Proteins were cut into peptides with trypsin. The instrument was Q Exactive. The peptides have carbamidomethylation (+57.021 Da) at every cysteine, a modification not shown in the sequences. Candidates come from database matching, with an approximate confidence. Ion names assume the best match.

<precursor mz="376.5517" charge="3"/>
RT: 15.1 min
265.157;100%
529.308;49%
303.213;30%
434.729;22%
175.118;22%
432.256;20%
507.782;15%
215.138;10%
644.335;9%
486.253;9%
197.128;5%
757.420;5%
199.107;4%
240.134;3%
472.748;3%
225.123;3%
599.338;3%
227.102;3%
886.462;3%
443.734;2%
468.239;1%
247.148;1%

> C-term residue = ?
Arginine (R)

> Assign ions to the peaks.
175.118  y1
199.107  int(PE-CO)
227.102  int(PE)
265.157  y4^2+
303.213  y2
432.256  y3
434.729  y7-H2O^2+
443.734  y7^2+
486.253  int(KELD)
507.782  y8^2+
529.308  y4
599.338  b5
644.335  y5
757.420  y6
886.462  y7

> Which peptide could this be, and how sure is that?
LKELDPEKR (very strong, 99%)